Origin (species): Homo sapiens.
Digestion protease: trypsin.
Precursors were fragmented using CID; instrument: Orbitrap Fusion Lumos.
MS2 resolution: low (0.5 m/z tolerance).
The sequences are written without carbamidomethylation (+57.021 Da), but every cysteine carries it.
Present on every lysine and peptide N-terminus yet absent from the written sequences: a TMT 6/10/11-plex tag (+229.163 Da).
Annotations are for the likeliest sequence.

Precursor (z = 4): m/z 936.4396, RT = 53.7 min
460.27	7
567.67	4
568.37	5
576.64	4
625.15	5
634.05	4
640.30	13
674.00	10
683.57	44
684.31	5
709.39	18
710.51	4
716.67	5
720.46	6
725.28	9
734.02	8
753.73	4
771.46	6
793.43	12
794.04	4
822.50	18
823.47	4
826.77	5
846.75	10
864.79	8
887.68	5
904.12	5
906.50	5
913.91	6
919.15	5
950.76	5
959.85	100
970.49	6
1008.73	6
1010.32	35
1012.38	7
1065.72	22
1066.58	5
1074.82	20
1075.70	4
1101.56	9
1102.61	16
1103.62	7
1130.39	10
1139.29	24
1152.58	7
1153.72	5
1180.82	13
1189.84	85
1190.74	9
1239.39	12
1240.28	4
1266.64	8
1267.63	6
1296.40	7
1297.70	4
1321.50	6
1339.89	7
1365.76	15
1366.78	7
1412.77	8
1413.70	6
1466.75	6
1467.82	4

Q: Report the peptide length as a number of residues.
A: Residues: 29.

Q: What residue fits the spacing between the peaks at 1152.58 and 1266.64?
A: Difference 114.06, in line with asparagine (N) (residue mass 114.04).

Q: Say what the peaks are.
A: [(720.46, "y4"), (906.50, "y6"), (1102.61, "y8"), (846.75, "y13++"), (959.85, "y15++"), (640.30, "y15+++"), (1010.32, "y16++"), (674.00, "y16+++"), (1074.82, "y17++"), (1139.29, "y18++"), (1189.84, "y19++"), (793.43, "y19+++"), (1239.39, "y20++"), (1296.40, "y21++"), (1339.89, "y22++"), (709.39, "b4"), (822.50, "b5"), (1152.58, "b8"), (1266.64, "b9"), (1365.76, "b10"), (683.57, "b10++"), (1466.75, "b11"), (734.02, "b11++"), (1180.82, "y19-H2O++"), (1065.72, "y17-H2O++ or b7"), (710.51, "b4 M+1"), (823.47, "b5 M+1"), (1103.62, "y8 M+1"), (1153.72, "b8 M+1"), (1267.63, "b9 M+1"), (1366.78, "b10 M+1"), (1467.82, "b11 M+1")]

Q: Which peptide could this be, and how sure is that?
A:
  NYSDLDQSNVTEETPEGEEHHPVADTENK, probability 99%

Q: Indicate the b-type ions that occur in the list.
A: b4, b5, b8, b9, b10 and b11.

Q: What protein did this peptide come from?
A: SERPINE1 mRNA-binding protein 1 (SERBP1, Q8NC51), residues 245 to 273.